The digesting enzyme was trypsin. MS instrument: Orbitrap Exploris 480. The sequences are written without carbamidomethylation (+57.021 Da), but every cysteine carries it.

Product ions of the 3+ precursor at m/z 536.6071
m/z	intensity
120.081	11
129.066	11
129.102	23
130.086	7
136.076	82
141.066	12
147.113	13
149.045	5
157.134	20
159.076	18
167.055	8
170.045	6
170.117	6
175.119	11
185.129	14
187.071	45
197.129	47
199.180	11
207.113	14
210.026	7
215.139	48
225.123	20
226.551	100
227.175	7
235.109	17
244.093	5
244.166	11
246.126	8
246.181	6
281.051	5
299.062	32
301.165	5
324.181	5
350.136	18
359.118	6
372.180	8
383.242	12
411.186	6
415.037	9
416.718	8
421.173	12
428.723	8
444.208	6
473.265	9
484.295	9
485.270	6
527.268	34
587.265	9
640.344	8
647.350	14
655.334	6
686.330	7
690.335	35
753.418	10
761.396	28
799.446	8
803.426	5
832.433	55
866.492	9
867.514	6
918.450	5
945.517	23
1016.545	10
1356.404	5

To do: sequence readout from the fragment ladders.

With a charge of 3+, the precursor at m/z 536.6071 amounts to 1606.799 Da as a neutral molecule.

The y series goes from the C-terminus, and its starting value is water plus a proton (19.018):
y1 147.113: +128.095 = K
y2 246.181: +99.068 = V
y3 383.242: +137.061 = H
y4 484.295: +101.053 = T
y5 647.350: +163.055 = Y
y6 761.396: +114.046 = N
y7 832.433: +71.037 = A
y8 945.517: +113.084 = L/I
y9 1016.545: +71.028 = A
Last y ion to MH+: 591.26 = a gap (residues unknown)

These steps get as far as (591.26 Da)ALANYTHVK, leaving the gaps open. L = Leu or Ile.

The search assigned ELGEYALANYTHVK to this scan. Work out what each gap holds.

591.26: ELGEY, 591.254 by calculation
Calculated mass 1606.799 Da; observed 1606.799 Da.

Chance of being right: 99%
Fragment ions: 129.102: y1-H2O | 130.086: y1-NH3 | 136.076: immonium Y | 147.113: y1 | 215.139: a2 | 225.123: b2-H2O | 246.181: y2 | 324.181: y5^2 | 350.136: internal-GEY | 383.242: y3 | 411.186: b4-H2O | 416.718: y7^2 | 421.173: internal-GEYA | 473.265: y8^2 | 484.295: y4 | 647.350: y5 | 761.396: y6 | 832.433: y7 | 945.517: y8 | 1016.545: y9